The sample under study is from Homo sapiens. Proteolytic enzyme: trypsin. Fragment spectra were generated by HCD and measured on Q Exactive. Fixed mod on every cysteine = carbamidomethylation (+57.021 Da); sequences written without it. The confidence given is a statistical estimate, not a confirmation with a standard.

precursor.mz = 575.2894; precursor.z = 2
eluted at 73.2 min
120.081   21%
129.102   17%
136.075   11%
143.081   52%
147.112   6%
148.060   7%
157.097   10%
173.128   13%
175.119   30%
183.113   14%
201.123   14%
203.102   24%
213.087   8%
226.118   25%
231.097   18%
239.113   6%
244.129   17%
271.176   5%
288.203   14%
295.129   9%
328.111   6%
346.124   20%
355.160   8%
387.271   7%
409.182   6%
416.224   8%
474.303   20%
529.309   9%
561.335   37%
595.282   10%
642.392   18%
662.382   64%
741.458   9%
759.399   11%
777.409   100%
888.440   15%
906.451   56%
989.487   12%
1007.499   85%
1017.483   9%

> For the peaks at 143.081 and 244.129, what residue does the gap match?
A residue mass of 101.048, that of threonine (T), matches the observed gap of 101.048.

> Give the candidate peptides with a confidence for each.
1. [Carbamyl]-VTEDTSSVLR (85%)
2. another sequence or form (15%)

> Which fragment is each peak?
{"b1": 143.081, "y1": 175.119, "TE-CO internal": 203.102, "TE-H2O internal": 213.087, "b2-H2O": 226.118, "TE internal": 231.097, "b2": 244.129, "y2-NH3": 271.176, "y2": 288.203, "TED-H2O internal": 328.111, "TED internal": 346.124, "b3-H2O": 355.160, "y3": 387.271, "y4": 474.303, "y5": 561.335, "y6": 662.382, "y7-H2O": 759.399, "y7": 777.409, "y8-H2O": 888.440, "y8": 906.451, "y9-H2O": 989.487, "y9": 1007.499}

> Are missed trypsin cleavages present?
None were missed.

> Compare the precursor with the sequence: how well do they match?
theoretical_mz=575.2909; error=-2.7 ppm.